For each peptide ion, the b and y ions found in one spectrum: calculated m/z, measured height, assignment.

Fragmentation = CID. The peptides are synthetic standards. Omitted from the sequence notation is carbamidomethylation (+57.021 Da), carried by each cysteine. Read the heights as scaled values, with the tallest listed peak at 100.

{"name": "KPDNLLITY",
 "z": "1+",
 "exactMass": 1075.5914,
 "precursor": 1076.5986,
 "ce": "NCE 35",
 "mz": [341.182,396.213,455.225,509.297,568.309,622.381,681.393,736.424,794.477,851.451,895.525,948.504],
 "height": [6,1,2,1,11,1,34,2,100,3,45,3],
 "assignment": ["b3","y3","b4","y4","b5","y5","b6","y6","b7","y7","b8","y8"]}

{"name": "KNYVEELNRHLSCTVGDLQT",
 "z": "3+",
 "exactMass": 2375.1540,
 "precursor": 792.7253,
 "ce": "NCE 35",
 "mz": [243.145,248.124,253.142,361.208,382.185,406.208,438.727,476.235,505.277,533.257,573.799,632.325,634.320,642.328,693.843,698.870,733.373,742.386,750.865,763.362,807.407,822.402,871.928,872.925,876.446,893.403,922.460,936.449,950.970,980.435,985.984,990.489,1008.484,1065.026,1067.515,1093.519,1124.537,1129.055,1146.590,1230.578,1283.649,1386.679,1396.733,1483.765,1500.722],
 "height": [1,2,1,1,1,1,1,1,1,2,2,3,3,6,1,16,19,10,5,3,2,4,3,5,2,2,34,2,8,3,3,2,67,100,6,3,25,19,1,2,1,1,1,1,1],
 "assignment": ["b2","y2","b4 2+","y3","b6 2+","b3","b7 2+","y4","b4","y5","b9 2+","y6","b5","b10 2+","y12 2+","b11 2+","y7","b12 2+","y13 2+","b6","y14 2+","b13 2+","y15 2+","b14 2+","b7","y8","b15 2+","y16 2+","b16 2+","y9","y17 2+","b8","b17 2+","b18 2+","y18 2+","y10","y19 2+","b19 2+","b9","y11","b10","y12","b11","b12","y13"]}

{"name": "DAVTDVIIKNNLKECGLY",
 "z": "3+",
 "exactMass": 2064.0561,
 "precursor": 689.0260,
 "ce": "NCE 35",
 "mz": [187.071,286.140,295.165,352.187,385.181,387.187,478.277,498.745,502.214,512.217,535.298,555.766,592.320,601.283,619.814,641.260,648.862,676.356,714.367,732.898,769.355,777.430,782.432,827.451,839.945,882.439,885.956,890.469,940.003,942.498,955.546,975.522,996.482,1069.589,1110.525,1183.632,1238.620,1296.716,1351.704,1424.811],
 "height": [1,5,2,1,1,2,1,1,2,2,1,3,7,8,13,5,15,6,7,16,14,5,7,10,10,9,22,94,41,100,3,1,1,2,2,1,1,3,1,1],
 "assignment": ["b2","b3","y2","y3","y6 2+","b4","b9 2+","y8 2+","b5","y4","b10 2+","y9 2+","b11 2+","b6","y10 2+","y5","b12 2+","y11 2+","b7","y12 2+","y6","b14 2+","y13 2+","b8","y14 2+","y7","b16 2+","y15 2+","y16 2+","b17 2+","b9","y17 2+","y8","b10","y9","b11","y10","b12","y11","b13"]}

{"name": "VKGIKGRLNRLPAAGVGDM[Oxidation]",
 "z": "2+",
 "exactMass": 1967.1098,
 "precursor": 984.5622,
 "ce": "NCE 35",
 "mz": [338.102,398.276,494.192,526.371,561.865,565.229,618.407,693.370,702.452,721.880,733.319,737.970,739.494,766.481,785.928,816.015,844.526,846.403,852.578,870.981,902.039,935.028,966.621,1002.504,1116.547,1122.722,1229.631,1235.806,1385.732,1442.753,1474.933],
 "height": [1,1,1,1,1,1,1,1,1,1,1,1,1,1,1,1,1,1,1,1,100,1,2,1,1,1,1,1,1,1,1],
 "assignment": ["y3","b4","y5","b5","b10 2+","y6","b11 2+","y13 2+","b13 2+","y14 2+","y8","b14 2+","b7","b15 2+","y15 2+","b16 2+","b17 2+","y9","b8","y17 2+","b18 2+","y18 2+","b9","y10","y11","b10","y12","b11","y13","y14","b14"]}

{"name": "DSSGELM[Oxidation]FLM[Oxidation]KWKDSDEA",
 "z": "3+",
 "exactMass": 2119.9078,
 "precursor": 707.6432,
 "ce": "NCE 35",
 "mz": [203.066,219.098,290.098,334.124,347.120,421.157,476.162,489.730,536.183,563.248,589.246,636.286,664.278,693.324,729.326,736.282,766.842,793.373,823.384,850.358,850.887,883.350,894.403,916.416,951.916,959.932,978.453,996.434,1003.448,1016.437,1125.488,1143.470,1238.572,1271.565,1385.641,1457.644,1700.766,1774.803],
 "height": [1,1,1,1,1,1,2,1,2,1,1,3,6,7,4,1,5,5,10,1,5,9,9,11,28,17,1,1,1,100,1,1,1,1,1,1,1,1],
 "assignment": ["b2","y2","b3","y3","b4","y4","b5","y8 2+","y5","y9 2+","b6","b11 2+","y6","y11 2+","b12 2+","b7","y12 2+","b13 2+","y13 2+","y7","b14 2+","b8","b15 2+","y15 2+","b16 2+","y16 2+","y8","b9","y17 2+","b17 2+","y9","b10","y10","b11","y11","b12","b14","y14"]}